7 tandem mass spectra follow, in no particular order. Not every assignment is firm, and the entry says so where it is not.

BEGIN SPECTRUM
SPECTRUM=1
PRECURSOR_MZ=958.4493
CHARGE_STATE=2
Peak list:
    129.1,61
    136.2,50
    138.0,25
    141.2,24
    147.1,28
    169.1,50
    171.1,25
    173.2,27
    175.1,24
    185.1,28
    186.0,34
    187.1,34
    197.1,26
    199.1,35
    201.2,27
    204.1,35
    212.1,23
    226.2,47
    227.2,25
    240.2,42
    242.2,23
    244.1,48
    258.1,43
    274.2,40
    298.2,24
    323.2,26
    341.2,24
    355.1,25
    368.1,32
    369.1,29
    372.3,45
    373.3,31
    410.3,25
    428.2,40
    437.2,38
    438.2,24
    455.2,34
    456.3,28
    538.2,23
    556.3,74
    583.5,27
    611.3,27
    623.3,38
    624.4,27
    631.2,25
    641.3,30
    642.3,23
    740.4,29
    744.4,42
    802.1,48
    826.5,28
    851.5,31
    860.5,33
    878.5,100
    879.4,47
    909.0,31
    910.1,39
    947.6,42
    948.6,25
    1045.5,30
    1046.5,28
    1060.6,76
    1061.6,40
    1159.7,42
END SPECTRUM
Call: EQQSWVIS[Phospho]PPQPSPQK [secure, 99%]
Monoisotopic mass: 1914.8877 Da
Neutral mass: 1914.884 Da
Ion assignments: y1+ at 147.1, y3+ at 372.3, y5+ at 556.3, y8+ at 878.5, y9+ at 1045.5, b2+ at 258.1, y1-H2O+ at 129.1, y3-NH3+ at 355.1, y5-H2O+ at 538.2, y9-H3PO4+ at 947.6, y10-H3PO4+ at 1060.6, y11-H3PO4+ at 1159.7, b2-H2O+ at 240.2, b3-H2O+ at 368.1, b4-H2O+ at 455.2, b5-H2O+ at 641.3, b6-H2O+ at 740.4, a5+ at 631.2, p-H3PO4++ at 909.0, y8+ iso1 at 879.4, y9-H3PO4+ iso1 at 948.6, y10-H3PO4+ iso1 at 1061.6

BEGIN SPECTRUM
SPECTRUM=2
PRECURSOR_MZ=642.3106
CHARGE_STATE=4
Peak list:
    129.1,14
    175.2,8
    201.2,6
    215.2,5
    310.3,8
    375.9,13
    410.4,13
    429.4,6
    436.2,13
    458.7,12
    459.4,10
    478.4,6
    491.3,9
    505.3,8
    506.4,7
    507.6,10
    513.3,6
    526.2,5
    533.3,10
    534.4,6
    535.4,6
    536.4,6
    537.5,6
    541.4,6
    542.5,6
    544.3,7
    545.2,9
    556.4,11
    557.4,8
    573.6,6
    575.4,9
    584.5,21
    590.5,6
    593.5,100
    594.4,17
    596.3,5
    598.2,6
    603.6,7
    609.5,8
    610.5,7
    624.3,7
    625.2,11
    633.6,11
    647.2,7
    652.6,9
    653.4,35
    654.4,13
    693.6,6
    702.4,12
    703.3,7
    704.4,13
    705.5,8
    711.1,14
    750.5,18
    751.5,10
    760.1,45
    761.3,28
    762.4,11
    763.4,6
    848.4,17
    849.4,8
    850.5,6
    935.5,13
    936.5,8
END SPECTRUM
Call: KT[Phospho]PVKEPNSENVDISSGGGVTGWK [secure, 98%]
Monoisotopic mass: 2565.2112 Da
Neutral mass: 2565.213 Da
Ion assignments: y4+ at 491.3, y5+ at 590.5, y7+ at 704.4, y9+ at 848.4, y10+ at 935.5, b2+ at 310.3, b12++ at 702.4, b13++ at 760.1, y1-H2O+ at 129.1, b5-H3PO4+ at 536.4, b13-H3PO4++ at 711.1, y9+ iso1 at 849.4, y10+ iso1 at 936.5

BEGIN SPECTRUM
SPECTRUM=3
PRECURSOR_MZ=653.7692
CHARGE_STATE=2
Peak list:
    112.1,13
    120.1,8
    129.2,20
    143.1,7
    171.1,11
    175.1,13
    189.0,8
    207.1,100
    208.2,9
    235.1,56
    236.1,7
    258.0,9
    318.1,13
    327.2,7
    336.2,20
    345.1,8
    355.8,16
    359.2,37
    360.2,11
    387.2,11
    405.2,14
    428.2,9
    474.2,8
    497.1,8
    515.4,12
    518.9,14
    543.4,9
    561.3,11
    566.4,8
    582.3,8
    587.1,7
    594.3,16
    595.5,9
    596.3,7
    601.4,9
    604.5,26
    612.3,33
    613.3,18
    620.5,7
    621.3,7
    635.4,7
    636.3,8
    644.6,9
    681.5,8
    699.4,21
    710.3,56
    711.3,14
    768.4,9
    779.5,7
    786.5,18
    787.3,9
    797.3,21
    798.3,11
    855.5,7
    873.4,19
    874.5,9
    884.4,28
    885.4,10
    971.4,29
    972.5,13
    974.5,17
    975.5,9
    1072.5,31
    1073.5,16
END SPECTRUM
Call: SFTSSSPSS[Phospho]PSR [probable, 90%]
Monoisotopic mass: 1305.5238 Da
Neutral mass: 1305.524 Da
Ion assignments: y1+ at 175.1, y3+ at 359.2, y6+ at 710.3, y6++ at 355.8, y7+ at 797.3, y8+ at 884.4, y9+ at 971.4, y10+ at 1072.5, b2+ at 235.1, b3+ at 336.2, y4-H3PO4+ at 428.2, y6-H3PO4+ at 612.3, y7-H3PO4+ at 699.4, y8-H3PO4+ at 786.5, y9-H3PO4+ at 873.4, y10-H3PO4+ at 974.5, y11-H3PO4++ at 561.3, b3-H2O+ at 318.1, b4-H2O+ at 405.2, a2+ at 207.1, imm. F at 120.1, y3+ iso1 at 360.2, y6+ iso1 at 711.3, y8-H3PO4+ iso1 at 787.3, y7+ iso1 at 798.3, y9-H3PO4+ iso1 at 874.5, y8+ iso1 at 885.4, y9+ iso1 at 972.5, y10-H3PO4+ iso1 at 975.5, y10+ iso1 at 1073.5

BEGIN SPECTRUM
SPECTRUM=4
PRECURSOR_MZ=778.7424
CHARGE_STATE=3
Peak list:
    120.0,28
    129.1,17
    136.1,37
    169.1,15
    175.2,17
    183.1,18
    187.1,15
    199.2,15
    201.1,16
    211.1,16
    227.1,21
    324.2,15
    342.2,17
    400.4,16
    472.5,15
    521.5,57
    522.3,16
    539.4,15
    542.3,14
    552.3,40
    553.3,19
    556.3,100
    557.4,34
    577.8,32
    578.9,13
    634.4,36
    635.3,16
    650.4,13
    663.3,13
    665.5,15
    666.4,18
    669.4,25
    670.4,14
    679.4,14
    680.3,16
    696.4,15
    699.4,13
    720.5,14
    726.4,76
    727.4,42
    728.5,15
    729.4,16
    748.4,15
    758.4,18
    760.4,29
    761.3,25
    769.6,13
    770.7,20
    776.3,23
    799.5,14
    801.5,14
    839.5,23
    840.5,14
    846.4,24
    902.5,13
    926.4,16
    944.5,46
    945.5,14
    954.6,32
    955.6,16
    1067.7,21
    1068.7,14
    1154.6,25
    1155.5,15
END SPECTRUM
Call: TPDSPPT[Phospho]PAPLLLDLGIPVGQR [uncertain, 45%]; else TPDS[Phospho]PPTPAPLLLDLGIPVGQR [uncertain, 40%]; else T[Phospho]PDSPPTPAPLLLDLGIPVGQR [outside chance, 10%]
Neutral mass: 2333.205 Da
Ion assignments (top candidate): y1+ at 175.2, y5+ at 556.3, y6+ at 669.4, y7+ at 726.4, y8+ at 839.5, y9+ at 954.6, y10+ at 1067.7, y13++ at 696.4, b2+ at 199.2, b7+ at 776.3, b9+ at 944.5, b10++ at 521.5, b11+ at 1154.6, b11++ at 577.8, b12++ at 634.4, b14++ at 748.4, y3-H2O+ at 342.2, b9-H3PO4+ at 846.4, b9-H2O+ at 926.4, b14-H3PO4++ at 699.4, y5+ iso1 at 557.4, y6+ iso1 at 670.4, y7+ iso1 at 727.4, y8+ iso1 at 840.5, b9+ iso1 at 945.5, y9+ iso1 at 955.6, b11+ iso1 at 1155.5

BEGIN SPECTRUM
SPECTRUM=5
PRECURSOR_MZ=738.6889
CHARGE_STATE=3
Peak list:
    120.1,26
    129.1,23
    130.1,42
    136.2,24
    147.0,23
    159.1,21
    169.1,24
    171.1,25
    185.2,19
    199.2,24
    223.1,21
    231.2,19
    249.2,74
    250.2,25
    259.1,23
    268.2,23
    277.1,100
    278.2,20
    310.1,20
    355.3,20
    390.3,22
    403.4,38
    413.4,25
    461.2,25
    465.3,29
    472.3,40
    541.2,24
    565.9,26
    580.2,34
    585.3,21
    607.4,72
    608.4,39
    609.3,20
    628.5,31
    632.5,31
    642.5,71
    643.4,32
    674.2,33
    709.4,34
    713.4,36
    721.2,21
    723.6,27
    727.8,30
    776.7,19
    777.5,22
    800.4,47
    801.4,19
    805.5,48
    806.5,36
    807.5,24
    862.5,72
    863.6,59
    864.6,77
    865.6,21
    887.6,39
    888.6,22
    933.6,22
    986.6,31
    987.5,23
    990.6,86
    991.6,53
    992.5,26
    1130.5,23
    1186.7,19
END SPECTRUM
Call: EFLPTSWS[Phospho]PVGAGPTPSLYK [probable, 90%]
Monoisotopic mass: 2213.0446 Da
Neutral mass: 2213.045 Da
Ion assignments: y1+ at 147.0, y2+ at 310.1, y5+ at 607.4, y7+ at 805.5, y7++ at 403.4, y8+ at 862.5, y9+ at 933.6, y10+ at 990.6, y12+ at 1186.7, y16++ at 864.6, b2+ at 277.1, b3+ at 390.3, y1-H2O+ at 129.1, b2-H2O+ at 259.1, b11-H2O++ at 632.5, b17-H2O++ at 887.6, a2+ at 249.2, imm. F at 120.1, imm. Y at 136.2, imm. W at 159.1, y10+ iso1 at 991.6

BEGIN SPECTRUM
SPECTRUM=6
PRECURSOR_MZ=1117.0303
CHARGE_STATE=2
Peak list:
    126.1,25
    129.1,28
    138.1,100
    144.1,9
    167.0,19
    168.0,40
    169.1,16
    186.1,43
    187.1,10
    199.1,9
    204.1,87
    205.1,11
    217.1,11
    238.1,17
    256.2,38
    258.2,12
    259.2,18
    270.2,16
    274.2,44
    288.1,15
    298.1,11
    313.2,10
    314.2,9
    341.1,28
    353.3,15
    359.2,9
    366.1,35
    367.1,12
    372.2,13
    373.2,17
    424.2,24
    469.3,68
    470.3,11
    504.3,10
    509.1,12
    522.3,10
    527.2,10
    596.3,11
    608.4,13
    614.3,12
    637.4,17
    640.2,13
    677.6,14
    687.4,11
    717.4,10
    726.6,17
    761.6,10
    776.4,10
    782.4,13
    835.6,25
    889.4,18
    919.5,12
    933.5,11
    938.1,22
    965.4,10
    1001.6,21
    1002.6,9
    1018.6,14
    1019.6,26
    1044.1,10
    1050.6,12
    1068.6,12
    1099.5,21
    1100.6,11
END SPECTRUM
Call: ESAAPASPAPSPAPS[Phospho]PTPAPPQK [uncertain, 55%]; else ESAAPASPAPS[Phospho]PAPSPTPAPPQK [outside chance, 25%]; else ESAAPASPAPSPAPSPT[Phospho]PAPPQK [outside chance, 15%]
Neutral mass: 2232.046 Da
Ion assignments (top candidate): y3+ at 372.2, y4+ at 469.3, y6+ at 637.4, y8+ at 835.6, y10+ at 1099.5, y14++ at 726.6, y19++ at 938.1, b2+ at 217.1, b3+ at 288.1, b4+ at 359.2, b6+ at 527.2, b7+ at 614.3, b9+ at 782.4, y1-H2O+ at 129.1, y2-NH3+ at 258.2, y5-H2O+ at 522.3, y10-H3PO4+ at 1001.6, b2-H2O+ at 199.1, b3-H2O+ at 270.2, b4-H2O+ at 341.1, b6-H2O+ at 509.1, b7-H2O+ at 596.3, y4+ iso1 at 470.3, y10+ iso1 at 1100.6

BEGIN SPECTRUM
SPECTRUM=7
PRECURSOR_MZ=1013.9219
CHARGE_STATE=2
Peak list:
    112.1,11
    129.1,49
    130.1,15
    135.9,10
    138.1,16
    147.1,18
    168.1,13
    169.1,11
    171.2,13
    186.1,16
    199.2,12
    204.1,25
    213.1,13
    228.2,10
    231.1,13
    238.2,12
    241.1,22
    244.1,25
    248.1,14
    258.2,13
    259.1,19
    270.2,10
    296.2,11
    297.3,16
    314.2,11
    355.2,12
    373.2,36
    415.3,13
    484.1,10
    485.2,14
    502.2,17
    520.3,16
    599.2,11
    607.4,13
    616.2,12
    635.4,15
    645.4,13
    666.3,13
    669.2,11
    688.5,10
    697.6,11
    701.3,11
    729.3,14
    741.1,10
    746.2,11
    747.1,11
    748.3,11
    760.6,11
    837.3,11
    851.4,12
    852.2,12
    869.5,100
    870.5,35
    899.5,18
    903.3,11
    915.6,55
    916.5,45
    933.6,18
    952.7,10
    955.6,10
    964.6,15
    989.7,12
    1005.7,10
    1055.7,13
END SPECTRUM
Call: NEEENIYS[Phospho]VPHDSTQGK [favoured, 70%]; else NEEENIY[Phospho]SVPHDSTQGK [outside chance, 30%]
Neutral mass: 2025.829 Da
Ion assignments (top candidate): y1+ at 147.1, y2+ at 204.1, y5+ at 520.3, y6+ at 635.4, y8+ at 869.5, b2+ at 244.1, b3+ at 373.2, b4+ at 502.2, b5+ at 616.2, b6+ at 729.3, y1-H2O+ at 129.1, y3-H2O+ at 314.2, y4-H2O+ at 415.3, y8-H2O+ at 851.4, b3-H2O+ at 355.2, b4-H2O+ at 484.1, b4-NH3+ at 485.2, b5-NH3+ at 599.2, a6+ at 701.3, y8+ iso1 at 870.5

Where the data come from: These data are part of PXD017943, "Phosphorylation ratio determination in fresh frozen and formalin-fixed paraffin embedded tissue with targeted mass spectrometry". The sample derives from Homo sapiens. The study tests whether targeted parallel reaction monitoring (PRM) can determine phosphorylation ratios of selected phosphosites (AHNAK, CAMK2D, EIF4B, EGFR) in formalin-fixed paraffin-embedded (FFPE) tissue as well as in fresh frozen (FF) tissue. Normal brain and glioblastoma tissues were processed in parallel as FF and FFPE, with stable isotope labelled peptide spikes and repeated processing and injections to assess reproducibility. The instrument was Orbitrap Fusion Lumos. Fragment tolerance: 0.5 m/z.